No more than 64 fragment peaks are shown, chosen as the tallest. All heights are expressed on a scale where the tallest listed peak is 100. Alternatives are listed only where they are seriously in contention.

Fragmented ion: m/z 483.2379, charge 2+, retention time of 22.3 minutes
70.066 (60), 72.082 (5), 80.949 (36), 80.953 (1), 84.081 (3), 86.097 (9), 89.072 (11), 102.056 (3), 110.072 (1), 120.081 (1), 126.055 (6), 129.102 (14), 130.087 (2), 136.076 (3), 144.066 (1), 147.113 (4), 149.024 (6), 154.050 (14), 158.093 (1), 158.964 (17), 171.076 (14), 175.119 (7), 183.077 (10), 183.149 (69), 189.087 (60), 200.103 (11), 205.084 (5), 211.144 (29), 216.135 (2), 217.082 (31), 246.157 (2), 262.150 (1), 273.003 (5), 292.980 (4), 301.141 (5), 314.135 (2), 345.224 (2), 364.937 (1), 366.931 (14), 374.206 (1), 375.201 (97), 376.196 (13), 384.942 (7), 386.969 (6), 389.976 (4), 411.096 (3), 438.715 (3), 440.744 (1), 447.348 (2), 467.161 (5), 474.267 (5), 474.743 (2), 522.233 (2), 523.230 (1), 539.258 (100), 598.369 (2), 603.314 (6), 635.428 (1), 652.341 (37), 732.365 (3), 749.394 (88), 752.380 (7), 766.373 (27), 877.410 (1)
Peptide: SEPIYNSR (0.99)
Error: -0.2 ppm | Explained intensity: 69% | Protein's organism: Homo sapiens | Neutral mass: 964.461 Da | Order not shown by the fragments: S1-E2
Peak labels: 70.07 (imm(P)), 86.10 (imm(L/I)), 102.06 (imm(E)), 136.08 (imm(Y)), 158.09 (y1-NH3), 175.12 (y1), 183.15 (int PI-CO), 189.09 (a2), 211.14 (int PI), 217.08 (b2), 262.15 (y2), 314.14 (b3), 374.21 (int PIY), 375.20 (y6++), 376.20 (y3), 522.23 (y4-NH3), 539.26 (y4), 652.34 (y5), 732.37 (y6-NH3), 749.39 (y6)
Further peaks fit a co-eluting peptide: AQYEEVAR [z=2] - 200.10 (b2), 246.16 (y2), 345.22 (y3), 474.27 (y4), 603.31 (y5), 766.37 (y6)

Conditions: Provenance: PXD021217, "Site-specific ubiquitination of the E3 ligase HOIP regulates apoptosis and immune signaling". Sampled organism(s): Homo sapiens. Experimental condition: strain: HEK293T; material: cells; extract: GST-linear TUBE pulldown, in-gel tryptic digest. The digest was prepared with trypsin. Setup: Q Exactive, HCD.